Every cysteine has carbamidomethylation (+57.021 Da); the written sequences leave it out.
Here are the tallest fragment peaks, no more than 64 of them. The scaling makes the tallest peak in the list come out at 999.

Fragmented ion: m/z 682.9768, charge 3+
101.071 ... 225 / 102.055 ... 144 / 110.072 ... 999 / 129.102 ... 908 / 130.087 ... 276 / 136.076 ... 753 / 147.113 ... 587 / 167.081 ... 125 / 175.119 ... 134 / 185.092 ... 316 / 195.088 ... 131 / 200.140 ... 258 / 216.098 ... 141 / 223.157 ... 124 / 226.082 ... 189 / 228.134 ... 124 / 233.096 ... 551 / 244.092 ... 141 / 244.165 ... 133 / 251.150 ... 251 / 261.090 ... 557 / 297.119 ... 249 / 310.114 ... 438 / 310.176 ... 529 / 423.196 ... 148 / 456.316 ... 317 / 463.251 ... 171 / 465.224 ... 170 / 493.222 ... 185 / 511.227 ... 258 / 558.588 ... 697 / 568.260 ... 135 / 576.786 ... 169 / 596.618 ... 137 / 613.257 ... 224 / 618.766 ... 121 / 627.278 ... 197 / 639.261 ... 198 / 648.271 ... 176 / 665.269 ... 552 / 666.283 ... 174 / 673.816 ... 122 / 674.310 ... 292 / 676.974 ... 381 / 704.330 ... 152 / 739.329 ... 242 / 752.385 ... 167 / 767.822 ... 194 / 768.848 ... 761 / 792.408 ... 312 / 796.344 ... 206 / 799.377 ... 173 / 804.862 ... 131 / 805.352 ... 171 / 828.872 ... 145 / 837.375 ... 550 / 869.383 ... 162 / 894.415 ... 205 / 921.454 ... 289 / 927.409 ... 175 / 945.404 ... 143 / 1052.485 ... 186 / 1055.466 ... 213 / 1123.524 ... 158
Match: EMLHGDPDREDVTNQYK
Estimated probability: 99%
Runners-up: none in contention
Modifications: none
Chemical formula: C85H131N25O32S
Calculated monoisotopic mass: 2045.9113 Da
Error: -1.3 ppm
Intensity explained: 70%
Precursor neutral mass: 2045.909 Da
Stretches of unproven order: E1-M2, D6-D8, R9-D11, V12-N14
Peak labels: 101.071 imm Q, 102.055 a1, 110.072 imm H, 129.102 y1-H2O, 130.087 y1-NH3, 136.076 imm Y, 147.113 y1, 195.088 HG internal, 216.098 TN internal, 223.157 LH-CO internal, 233.096 a2, 251.150 LH internal, 261.090 b2, 310.114 HGD internal, 310.176 y2, 423.196 LHGD internal, 493.222 b4-H2O, 511.227 b4, 558.588 y14³⁺, 568.260 b5, 576.786 y9²⁺, 613.257 PDRED internal, 639.261 b11-H2O²⁺, 648.271 b11²⁺, 665.269 b6-H2O, 673.816 y11-H2O²⁺, 674.310 y11-NH3²⁺, 676.974 parent-H2O³⁺, 739.329 b13-H2O²⁺, 752.385 y6, 768.848 y13²⁺, 796.344 b14-H2O²⁺, 805.352 b14²⁺, 828.872 y14-NH3²⁺, 837.375 y14²⁺, 869.383 b15²⁺

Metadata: The material is from Dreissena rostriformis bugensis. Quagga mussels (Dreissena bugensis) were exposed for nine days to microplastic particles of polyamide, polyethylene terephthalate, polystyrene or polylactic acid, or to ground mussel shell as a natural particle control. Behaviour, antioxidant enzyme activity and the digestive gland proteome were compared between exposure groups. Sample conditions: material: digestive gland. Cleaved with trypsin. Recorded on Q Exactive HF-X.